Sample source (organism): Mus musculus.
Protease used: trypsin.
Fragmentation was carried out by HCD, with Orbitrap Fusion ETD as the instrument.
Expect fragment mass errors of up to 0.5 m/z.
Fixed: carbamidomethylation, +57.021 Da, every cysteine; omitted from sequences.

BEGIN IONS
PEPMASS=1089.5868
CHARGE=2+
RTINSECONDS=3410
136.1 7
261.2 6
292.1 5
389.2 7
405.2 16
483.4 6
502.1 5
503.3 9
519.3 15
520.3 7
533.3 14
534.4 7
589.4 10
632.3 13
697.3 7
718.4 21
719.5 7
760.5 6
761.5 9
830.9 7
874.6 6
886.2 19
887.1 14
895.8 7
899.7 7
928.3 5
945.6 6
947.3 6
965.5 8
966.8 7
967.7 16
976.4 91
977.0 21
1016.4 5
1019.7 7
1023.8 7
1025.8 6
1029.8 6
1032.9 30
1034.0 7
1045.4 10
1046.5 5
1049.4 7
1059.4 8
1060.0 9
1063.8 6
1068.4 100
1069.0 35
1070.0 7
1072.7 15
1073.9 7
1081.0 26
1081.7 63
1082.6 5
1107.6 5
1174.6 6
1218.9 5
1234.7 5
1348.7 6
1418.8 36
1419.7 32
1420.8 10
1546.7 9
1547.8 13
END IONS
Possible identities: {"[Carbamyl]-ALPGHLKPFETLLSQNQGGK": 0.85, "other": 0.15}
Modified residues: carbamylation on the N-terminus
Monoisotopic mass: 2177.1593 Da
Intensity explained: 36%
Bond coverage: 13 of 19
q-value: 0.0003
Peaks accounted for:
  976.4 y18²⁺
  1418.8 y13
  1419.7 y13 iso1
  1032.9 y19²⁺
  718.4 y7
  519.3 b5
  1547.8 b14
  632.3 b6
  1045.4 y10
  1546.7 y14
  503.3 y5
  719.5 y7 iso1
  389.2 y4
  261.2 y3
  760.5 b7
  1174.6 y11
  1046.5 y10 iso1
  1234.7 b11